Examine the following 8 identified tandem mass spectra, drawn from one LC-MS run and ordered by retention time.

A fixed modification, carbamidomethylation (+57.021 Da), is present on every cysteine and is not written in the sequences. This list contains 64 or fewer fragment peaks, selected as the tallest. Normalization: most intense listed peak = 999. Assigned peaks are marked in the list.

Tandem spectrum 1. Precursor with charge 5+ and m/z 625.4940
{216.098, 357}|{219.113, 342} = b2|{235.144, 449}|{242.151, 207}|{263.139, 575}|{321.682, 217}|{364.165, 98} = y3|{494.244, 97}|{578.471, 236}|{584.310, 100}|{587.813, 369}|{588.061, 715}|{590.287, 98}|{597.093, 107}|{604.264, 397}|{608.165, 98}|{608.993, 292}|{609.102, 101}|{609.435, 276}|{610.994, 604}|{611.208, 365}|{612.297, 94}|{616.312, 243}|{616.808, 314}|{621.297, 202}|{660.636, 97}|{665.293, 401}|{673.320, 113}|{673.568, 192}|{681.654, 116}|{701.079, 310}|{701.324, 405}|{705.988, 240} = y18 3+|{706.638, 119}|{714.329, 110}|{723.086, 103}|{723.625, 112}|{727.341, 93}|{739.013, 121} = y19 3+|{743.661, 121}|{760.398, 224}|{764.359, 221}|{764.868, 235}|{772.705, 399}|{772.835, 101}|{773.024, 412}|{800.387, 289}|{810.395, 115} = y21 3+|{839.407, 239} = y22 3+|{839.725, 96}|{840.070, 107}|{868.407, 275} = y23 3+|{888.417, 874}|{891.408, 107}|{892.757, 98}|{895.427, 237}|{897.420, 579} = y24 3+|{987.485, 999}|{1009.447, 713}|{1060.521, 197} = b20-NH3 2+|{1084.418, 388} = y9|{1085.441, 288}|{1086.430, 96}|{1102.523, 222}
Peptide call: AFSQSSSLTVHVRSHTGEKPYGCNECGK
Confidence: good, 90%
Could also be: none found
PTMs: only the fixed ones; Elemental formula: C130H203N41O45S2; Theoretical neutral mass: 3122.4298 Da; Species: Homo sapiens; Precursor neutral mass: 3122.434 Da

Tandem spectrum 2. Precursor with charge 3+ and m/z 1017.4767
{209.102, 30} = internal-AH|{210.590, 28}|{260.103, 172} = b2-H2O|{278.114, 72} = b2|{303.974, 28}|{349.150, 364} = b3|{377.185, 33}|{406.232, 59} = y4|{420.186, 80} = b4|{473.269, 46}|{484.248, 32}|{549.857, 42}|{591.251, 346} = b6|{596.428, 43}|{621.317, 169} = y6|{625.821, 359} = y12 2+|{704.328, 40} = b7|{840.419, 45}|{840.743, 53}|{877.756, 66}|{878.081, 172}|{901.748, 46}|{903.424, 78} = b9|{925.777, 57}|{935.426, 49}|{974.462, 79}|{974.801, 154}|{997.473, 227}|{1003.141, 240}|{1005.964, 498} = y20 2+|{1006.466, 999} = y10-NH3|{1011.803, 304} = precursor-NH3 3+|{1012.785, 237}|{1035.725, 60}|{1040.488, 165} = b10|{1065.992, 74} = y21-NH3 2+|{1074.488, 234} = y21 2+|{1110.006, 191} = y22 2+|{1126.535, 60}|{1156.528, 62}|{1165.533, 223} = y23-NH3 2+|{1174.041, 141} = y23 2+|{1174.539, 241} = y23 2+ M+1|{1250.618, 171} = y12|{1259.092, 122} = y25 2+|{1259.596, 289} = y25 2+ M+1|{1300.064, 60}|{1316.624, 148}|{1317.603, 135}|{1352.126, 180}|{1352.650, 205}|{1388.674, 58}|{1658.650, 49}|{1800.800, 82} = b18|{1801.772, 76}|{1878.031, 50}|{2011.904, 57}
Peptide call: (carb)-SFAANGIQAHPESSTGSDARTTAESQTTGK
Confidence: good, 90%
Could also be: none found
PTMs: carbamylation on the N-terminus; Elemental formula: C123H196N40O51; Theoretical neutral mass: 3049.3973 Da; Species: Homo sapiens; Precursor neutral mass: 3049.408 Da

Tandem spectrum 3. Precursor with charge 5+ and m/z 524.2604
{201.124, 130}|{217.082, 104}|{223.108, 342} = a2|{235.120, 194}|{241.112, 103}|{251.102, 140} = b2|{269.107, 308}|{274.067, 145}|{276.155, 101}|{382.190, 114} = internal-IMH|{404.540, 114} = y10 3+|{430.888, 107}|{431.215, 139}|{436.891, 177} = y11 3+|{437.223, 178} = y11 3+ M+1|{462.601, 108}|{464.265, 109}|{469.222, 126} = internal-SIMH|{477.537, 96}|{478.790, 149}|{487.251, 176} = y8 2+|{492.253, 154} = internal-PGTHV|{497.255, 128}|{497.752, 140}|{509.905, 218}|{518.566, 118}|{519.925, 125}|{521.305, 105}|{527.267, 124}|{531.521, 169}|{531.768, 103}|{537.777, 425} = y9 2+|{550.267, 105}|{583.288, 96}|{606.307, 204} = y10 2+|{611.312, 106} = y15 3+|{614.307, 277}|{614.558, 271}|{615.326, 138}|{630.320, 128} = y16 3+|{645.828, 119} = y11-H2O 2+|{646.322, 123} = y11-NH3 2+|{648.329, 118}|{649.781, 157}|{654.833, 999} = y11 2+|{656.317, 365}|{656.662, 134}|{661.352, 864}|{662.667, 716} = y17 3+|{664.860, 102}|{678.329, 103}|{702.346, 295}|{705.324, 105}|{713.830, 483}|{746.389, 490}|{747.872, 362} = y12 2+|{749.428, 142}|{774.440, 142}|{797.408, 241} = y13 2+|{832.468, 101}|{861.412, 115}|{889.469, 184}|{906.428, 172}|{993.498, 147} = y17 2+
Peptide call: YSIMHPGTHVWPHTGPTNCRLR
Confidence: good, 90%
Could also be: none found
PTMs: only the fixed ones; Elemental formula: C115H173N37O30S2; Theoretical neutral mass: 2616.2590 Da; Species: Homo sapiens; Precursor neutral mass: 2616.266 Da

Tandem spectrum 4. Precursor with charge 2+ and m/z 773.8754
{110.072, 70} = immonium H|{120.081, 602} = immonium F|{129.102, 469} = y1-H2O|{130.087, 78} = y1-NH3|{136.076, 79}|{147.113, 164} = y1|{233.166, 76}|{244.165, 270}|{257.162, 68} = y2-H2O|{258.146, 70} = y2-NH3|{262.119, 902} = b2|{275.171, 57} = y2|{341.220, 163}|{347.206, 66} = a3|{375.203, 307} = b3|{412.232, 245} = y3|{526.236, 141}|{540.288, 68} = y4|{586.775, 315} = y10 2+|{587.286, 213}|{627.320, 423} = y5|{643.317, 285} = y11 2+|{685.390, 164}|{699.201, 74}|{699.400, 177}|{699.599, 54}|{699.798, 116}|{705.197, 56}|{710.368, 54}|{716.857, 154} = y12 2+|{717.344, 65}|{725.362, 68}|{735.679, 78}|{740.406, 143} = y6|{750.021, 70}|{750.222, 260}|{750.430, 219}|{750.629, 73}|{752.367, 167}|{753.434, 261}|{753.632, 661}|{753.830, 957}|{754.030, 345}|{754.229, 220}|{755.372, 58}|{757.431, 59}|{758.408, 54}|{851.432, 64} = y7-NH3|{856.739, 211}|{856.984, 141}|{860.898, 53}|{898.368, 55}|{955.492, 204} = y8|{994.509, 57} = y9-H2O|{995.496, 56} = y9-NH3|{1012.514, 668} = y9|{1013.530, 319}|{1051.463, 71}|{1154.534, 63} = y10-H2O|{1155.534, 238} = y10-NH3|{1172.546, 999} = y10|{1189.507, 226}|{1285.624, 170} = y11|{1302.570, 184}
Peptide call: (carb)-AFICGSQLSQHQK
Confidence: firm, 99%
Could also be: none found
PTMs: carbamylation on the N-terminus; Elemental formula: C65H103N21O21S; Theoretical neutral mass: 1545.7358 Da; Species: Homo sapiens; Precursor neutral mass: 1545.736 Da

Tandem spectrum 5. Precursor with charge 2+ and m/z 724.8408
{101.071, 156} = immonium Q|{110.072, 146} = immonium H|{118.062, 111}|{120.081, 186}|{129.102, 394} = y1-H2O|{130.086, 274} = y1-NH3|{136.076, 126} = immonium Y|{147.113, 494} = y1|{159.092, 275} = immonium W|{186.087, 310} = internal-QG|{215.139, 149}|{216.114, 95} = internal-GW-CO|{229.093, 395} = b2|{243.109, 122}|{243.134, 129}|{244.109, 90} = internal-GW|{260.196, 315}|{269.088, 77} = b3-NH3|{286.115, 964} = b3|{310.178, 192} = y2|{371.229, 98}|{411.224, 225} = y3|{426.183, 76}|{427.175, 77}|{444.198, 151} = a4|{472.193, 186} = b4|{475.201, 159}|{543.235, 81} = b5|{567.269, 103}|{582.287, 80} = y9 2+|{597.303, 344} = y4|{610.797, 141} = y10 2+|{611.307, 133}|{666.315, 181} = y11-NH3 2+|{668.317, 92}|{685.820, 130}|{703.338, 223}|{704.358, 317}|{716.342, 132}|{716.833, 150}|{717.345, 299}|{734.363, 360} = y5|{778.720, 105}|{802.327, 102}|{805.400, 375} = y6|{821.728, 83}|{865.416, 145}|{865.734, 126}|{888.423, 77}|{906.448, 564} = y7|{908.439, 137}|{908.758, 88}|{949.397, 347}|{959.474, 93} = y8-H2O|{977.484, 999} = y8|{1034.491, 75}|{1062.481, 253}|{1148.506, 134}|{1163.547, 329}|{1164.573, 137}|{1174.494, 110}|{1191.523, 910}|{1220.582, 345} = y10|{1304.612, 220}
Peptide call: (carb)-GQGWATAHWTYK
Confidence: firm, 99%
Could also be: none found
PTMs: carbamylation on the N-terminus; Elemental formula: C67H89N19O18; Theoretical neutral mass: 1447.6633 Da; Species: Homo sapiens; Precursor neutral mass: 1447.667 Da

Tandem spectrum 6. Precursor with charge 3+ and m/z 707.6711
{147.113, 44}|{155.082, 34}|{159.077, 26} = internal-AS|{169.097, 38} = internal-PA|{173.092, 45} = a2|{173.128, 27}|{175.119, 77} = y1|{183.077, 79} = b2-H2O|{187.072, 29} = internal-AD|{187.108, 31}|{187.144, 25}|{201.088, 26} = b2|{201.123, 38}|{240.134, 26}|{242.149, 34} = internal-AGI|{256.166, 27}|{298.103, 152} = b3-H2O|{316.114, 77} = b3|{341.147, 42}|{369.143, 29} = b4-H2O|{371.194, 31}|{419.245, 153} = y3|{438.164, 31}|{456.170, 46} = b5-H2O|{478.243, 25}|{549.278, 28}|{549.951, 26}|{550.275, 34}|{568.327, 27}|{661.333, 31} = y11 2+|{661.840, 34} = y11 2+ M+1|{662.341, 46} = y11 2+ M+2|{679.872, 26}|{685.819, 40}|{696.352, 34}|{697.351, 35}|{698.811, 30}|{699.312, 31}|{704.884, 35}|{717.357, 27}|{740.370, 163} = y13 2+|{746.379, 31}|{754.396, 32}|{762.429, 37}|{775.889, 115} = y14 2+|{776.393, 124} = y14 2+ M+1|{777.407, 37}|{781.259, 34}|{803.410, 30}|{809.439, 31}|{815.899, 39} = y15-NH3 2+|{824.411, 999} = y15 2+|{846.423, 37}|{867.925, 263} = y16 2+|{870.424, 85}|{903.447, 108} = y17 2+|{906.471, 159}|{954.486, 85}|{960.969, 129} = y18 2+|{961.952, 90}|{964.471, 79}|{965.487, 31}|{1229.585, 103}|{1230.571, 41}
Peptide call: EADASPASAGICRIMGDLMR
Confidence: good, 90%
Could also be: none found
PTMs: only the fixed ones; Elemental formula: C85H145N27O30S3; Theoretical neutral mass: 2119.9813 Da; Species: Homo sapiens; Precursor neutral mass: 2119.991 Da

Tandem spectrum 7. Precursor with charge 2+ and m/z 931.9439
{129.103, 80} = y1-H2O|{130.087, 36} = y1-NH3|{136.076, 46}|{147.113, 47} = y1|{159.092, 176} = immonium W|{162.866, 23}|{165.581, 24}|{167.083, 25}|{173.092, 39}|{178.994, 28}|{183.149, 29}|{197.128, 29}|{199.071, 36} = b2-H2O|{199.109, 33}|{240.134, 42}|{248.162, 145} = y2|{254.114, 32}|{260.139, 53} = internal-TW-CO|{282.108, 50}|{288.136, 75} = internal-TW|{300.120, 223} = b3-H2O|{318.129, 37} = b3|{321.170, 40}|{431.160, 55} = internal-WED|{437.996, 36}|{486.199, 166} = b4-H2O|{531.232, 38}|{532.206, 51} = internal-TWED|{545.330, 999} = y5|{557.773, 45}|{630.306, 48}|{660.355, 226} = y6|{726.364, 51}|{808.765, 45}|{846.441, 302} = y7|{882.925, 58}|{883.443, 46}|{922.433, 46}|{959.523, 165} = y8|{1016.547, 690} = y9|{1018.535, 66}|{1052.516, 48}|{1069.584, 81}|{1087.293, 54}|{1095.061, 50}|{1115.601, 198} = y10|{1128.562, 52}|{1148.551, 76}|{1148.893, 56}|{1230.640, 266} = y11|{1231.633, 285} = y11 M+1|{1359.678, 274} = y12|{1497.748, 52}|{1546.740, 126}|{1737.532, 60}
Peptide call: N(deam)TTWEDVGLWDPSLTK
Confidence: firm, 99%
Could also be: none found
PTMs: deamidation on N1; Elemental formula: C84H123N19O29; Theoretical neutral mass: 1861.8734 Da; Species: Homo sapiens; Precursor neutral mass: 1861.873 Da

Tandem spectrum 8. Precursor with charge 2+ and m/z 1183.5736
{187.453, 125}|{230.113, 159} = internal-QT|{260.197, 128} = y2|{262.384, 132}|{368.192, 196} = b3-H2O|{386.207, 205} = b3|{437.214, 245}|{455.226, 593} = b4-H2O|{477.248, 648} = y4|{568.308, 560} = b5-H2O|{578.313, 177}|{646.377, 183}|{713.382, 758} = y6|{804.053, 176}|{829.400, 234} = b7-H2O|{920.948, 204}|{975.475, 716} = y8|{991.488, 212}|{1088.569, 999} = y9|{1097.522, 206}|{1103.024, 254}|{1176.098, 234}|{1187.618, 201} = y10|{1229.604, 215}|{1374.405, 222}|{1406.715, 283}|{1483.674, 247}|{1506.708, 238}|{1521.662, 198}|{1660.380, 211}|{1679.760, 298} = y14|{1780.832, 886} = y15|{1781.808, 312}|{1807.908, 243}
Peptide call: (carb)-LQTSLTCNSMVLFDHVGCLK
Confidence: good, 90%
Could also be: none found
PTMs: carbamylation on the N-terminus; Elemental formula: C100H164N28O32S3; Theoretical neutral mass: 2365.1229 Da; Species: Homo sapiens; Precursor neutral mass: 2365.133 Da

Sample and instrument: Taxonomy: Homo sapiens. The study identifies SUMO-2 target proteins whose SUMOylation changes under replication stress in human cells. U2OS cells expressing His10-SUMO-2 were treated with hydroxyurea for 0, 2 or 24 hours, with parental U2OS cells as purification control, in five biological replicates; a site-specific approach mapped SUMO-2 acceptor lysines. Sample details: strain: U2OS; treatment: hydroxyurea; time: 24 h; extract: His10-SUMO-2 conjugate purification (denaturing). The peptides result from digestion with trypsin. Fragmentation method: HCD.